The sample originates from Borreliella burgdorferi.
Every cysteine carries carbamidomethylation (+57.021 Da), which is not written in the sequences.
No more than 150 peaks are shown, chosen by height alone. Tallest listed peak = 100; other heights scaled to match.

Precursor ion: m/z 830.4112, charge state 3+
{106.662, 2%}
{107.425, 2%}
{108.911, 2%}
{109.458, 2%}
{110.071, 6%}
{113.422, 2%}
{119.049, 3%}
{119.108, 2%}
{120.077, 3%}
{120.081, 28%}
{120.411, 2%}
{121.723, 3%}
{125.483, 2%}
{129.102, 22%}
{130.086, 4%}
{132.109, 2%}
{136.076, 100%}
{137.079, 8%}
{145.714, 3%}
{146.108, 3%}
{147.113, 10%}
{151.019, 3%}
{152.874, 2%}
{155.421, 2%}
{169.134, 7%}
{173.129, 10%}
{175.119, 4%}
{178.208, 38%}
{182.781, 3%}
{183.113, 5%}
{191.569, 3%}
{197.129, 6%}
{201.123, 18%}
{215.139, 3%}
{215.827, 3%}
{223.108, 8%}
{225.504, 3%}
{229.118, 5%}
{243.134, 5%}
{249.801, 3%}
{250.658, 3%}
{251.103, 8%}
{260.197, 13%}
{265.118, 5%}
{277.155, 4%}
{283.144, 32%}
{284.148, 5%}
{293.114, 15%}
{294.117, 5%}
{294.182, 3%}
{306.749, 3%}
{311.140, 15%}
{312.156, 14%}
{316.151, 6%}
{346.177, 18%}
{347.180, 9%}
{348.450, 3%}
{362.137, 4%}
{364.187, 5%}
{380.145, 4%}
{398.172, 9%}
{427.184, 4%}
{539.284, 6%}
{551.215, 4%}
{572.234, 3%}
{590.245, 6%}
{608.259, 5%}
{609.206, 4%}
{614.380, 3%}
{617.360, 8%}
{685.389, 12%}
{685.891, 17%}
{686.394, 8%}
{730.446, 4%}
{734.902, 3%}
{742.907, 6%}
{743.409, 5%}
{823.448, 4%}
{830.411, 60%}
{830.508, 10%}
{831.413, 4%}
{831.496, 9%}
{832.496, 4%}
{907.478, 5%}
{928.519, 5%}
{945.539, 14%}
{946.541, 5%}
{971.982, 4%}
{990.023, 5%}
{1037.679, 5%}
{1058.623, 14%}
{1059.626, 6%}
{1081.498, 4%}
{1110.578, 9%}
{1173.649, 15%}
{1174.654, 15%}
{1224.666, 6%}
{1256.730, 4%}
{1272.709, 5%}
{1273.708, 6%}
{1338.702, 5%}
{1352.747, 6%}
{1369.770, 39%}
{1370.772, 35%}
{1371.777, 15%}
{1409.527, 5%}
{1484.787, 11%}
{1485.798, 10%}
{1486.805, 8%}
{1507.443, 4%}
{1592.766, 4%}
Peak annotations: -
First choice: unknown